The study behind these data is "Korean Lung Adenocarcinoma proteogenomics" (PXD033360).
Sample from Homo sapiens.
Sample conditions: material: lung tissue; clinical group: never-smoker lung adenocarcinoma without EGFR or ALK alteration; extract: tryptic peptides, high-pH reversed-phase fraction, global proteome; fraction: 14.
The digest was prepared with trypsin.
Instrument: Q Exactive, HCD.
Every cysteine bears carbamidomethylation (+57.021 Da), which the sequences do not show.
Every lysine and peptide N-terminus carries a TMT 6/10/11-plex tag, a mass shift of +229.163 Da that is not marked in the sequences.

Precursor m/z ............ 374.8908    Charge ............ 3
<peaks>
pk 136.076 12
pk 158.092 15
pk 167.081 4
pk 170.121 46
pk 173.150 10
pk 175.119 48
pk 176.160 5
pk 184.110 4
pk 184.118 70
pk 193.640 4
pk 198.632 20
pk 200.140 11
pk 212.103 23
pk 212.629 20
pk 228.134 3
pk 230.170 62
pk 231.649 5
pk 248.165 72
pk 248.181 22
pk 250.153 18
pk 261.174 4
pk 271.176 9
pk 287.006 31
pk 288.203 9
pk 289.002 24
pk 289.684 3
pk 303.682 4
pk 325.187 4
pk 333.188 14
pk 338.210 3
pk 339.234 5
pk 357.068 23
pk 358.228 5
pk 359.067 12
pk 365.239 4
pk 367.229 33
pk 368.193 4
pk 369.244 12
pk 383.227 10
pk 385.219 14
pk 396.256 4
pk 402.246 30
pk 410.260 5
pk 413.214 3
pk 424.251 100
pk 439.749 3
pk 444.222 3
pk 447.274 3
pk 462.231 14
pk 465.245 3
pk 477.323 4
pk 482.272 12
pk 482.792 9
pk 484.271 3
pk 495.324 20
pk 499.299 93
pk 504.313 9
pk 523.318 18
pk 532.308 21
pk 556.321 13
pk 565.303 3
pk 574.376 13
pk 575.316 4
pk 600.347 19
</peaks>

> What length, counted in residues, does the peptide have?
Number of residues: 8.

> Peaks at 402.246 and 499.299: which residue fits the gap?
The gap amounts to 97.053; the matching residue is proline (P) at residue mass 97.053.

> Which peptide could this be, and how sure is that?
HGVTPNLR - 99%

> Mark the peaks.
y(1)-NH3 (158.092), y(1) (175.119), PN-CO internal (184.110), b(1)(2+) (184.118), NL-CO internal (200.140), PN internal (212.103), b(2)(2+) (212.629), NL internal (228.134), tag ion (230.170), y(4)(2+) (250.153), y(2)-NH3 (271.176), y(2) (288.203), b(4)-H2O(2+) (303.682), PNL internal (325.187), a(1) (339.234), b(1) (367.229), y(3)-NH3 (385.219), a(2) (396.256), y(3) (402.246), b(2) (424.251), y(4)-NH3 (482.272), a(3) (495.324), y(4) (499.299), b(3) (523.318), y(5) (600.347)